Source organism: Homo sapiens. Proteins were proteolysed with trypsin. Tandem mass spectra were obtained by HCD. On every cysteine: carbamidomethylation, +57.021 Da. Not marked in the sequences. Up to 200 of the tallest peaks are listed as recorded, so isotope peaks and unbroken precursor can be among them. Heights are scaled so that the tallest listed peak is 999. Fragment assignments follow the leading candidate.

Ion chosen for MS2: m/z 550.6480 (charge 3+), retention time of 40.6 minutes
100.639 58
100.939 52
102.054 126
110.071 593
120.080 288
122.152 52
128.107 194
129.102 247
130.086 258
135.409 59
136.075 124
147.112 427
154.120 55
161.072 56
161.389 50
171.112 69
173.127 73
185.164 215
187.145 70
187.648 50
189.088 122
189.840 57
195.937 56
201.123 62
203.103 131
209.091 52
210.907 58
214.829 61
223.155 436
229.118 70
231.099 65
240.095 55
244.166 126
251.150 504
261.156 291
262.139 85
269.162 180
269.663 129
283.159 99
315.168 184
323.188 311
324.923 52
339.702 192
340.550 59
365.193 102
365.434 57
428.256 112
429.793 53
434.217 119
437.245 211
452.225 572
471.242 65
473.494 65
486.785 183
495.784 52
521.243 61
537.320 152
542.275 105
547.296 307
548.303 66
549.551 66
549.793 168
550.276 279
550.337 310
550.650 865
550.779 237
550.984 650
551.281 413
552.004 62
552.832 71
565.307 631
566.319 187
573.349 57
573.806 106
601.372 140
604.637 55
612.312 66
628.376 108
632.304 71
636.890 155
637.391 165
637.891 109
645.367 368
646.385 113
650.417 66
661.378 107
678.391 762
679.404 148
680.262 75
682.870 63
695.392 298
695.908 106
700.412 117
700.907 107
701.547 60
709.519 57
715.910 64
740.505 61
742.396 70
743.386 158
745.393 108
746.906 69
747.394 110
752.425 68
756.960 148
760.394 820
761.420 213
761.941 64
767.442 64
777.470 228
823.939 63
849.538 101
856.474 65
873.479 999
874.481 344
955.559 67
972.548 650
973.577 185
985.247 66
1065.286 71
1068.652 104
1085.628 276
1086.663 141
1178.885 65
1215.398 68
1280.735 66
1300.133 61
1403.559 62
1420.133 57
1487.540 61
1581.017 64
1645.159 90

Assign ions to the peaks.
y7	873.479
prec 3+	550.650
y6	760.394
b6	678.391
y8	972.548
prec 3+ 13C	550.984
b5	565.307
immonium H	110.071
b4	452.225
b2	251.150
a2	223.155
y1	147.112
y5	645.367
y7 13C	874.481
y5 2+	323.188
b5-H2O	547.296
b12 2+	695.392
y2	261.156
y9	1085.628
y1-NH3	130.086
y1-H2O	129.102
b7	777.470
y7 2+	437.245
b6 2+	339.702
int LNS	315.168
y8 2+	486.785
b4-H2O	434.217
y12 2+	700.412
b6-NH3	661.378
b3	365.193
b5 2+	283.159
int SI-CO	173.127
y6-H2O	742.396
int LD	229.118
b13 2+	752.425
b5-H2O 13C	548.303
int SI	201.123

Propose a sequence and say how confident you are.
- HLNSILVLDLRDNK - 99%

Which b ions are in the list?
b2, b3, b4, b5, b6, b7, b12 and b13.

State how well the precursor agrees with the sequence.
Using the theoretical m/z of 550.6493, one obtains an error of -2.4 ppm.

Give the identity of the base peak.
Peak m/z 873.479 -> y7: the last 7 residues (LDLRDNK), charge 1+.